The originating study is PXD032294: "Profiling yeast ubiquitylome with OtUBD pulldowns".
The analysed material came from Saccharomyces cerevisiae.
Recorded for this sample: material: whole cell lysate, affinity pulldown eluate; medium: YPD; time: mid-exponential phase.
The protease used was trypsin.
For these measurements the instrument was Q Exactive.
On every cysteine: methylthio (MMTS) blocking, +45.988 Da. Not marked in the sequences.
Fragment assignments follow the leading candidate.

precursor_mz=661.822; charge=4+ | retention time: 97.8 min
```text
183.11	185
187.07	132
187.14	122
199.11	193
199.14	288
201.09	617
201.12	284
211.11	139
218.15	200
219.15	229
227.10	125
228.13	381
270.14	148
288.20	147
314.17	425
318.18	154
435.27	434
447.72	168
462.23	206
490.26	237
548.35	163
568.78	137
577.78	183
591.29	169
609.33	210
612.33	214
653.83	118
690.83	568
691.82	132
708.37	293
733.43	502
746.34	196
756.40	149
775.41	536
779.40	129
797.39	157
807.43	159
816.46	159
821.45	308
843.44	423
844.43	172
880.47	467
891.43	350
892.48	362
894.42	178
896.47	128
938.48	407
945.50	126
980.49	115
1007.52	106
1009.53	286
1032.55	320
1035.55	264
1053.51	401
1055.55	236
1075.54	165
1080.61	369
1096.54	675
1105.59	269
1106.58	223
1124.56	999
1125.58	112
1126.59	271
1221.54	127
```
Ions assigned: 609.33 -> y5; 756.40 -> y6; 843.44 -> y7; 980.49 -> y8; 577.78 -> y10^2; 690.83 -> y12^2; 187.07 -> b2; 779.40 -> b7; 894.42 -> b8; 447.72 -> b8^2; 1007.52 -> b9; 568.78 -> b10^2; 746.34 -> y13-17^2
Sequence: GEVHKVEDIEQPESSHSFFSISR
How sure: 0.99
PTMs: none
Formula: C115H174N32O40
Share of listed intensity explained: 16%
Bonds covered: 11 of 22
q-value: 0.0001
From protein: Uncharacterized protein YBR053C (YBR053C, P38235)
Organism: Saccharomyces cerevisiae